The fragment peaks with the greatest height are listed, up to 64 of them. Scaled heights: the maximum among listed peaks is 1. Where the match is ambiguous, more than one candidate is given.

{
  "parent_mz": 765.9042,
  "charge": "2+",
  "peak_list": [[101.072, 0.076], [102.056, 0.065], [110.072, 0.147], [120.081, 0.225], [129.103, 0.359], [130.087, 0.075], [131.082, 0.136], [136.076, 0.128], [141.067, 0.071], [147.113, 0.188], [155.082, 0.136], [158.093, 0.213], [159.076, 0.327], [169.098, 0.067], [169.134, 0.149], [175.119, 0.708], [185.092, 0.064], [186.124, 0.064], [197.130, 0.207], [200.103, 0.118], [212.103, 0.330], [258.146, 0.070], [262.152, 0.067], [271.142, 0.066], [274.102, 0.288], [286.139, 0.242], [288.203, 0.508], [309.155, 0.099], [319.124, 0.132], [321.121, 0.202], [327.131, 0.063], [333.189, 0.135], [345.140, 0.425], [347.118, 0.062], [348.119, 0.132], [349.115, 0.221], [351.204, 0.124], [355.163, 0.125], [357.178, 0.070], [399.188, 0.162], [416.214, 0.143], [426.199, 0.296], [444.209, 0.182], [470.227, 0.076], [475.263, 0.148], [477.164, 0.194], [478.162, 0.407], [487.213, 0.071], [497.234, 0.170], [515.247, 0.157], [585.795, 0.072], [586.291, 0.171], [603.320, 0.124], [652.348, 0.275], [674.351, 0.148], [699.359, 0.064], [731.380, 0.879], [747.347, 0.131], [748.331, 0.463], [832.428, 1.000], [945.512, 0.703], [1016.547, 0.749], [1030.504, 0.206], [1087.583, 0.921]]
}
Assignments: y1 +R = 175.119; y2 +S = 262.152; y3 +A = 333.189; y5 +AA = 475.263; y6 +Q = 603.320; y7 +A = 674.351; y8 +G = 731.380; y9 +T = 832.428; y10 +L = 945.512; y11 +A = 1016.547; y12 +A = 1087.583; b2 +AS = 159.076; b4 +AD = 345.140; b5 +V = 444.209; b6 +A = 515.247; b8 +AL = 699.359; y1-17 = 158.093; b2-18 = 141.067; b3-18 = 212.103; b4-18 = 327.131; b5-18 = 426.199; b6-18 = 497.234; a2 = 131.082; a5 = 416.214; int. AQ = 200.103; int. AQA = 271.142; int. SAD = 274.102; int. ADV = 286.139; int. ADVA = 357.178; imm Q = 101.072
Rank 1: ASADVAALTGAQAAASR, probability 90%
Modifications: none; Theoretical neutral mass: 1529.7798 Da; Error: +9.2 ppm; Share of listed intensity explained: 61%; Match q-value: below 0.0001; Organism: Neurospora crassa; Measured neutral mass: 1529.794 Da; Order not shown by the fragments: A1-S2, A3-D4

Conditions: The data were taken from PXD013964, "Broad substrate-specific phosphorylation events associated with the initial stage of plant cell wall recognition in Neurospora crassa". The sample material stems from Neurospora crassa. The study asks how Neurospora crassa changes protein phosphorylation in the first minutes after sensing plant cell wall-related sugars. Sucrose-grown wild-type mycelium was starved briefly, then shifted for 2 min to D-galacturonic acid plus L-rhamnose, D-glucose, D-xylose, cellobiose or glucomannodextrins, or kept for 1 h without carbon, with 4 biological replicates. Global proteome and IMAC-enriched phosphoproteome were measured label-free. Sample conditions: strain: FGSC 2489; genotype: wild type; medium: Vogel's salts, pre-grown on 2% sucrose; treatment: D-galacturonic acid + L-rhamnose; dose: 1 mM each; time: 2 minute. Enzyme used for proteolysis: trypsin. Mass spectrometer used: Q Exactive.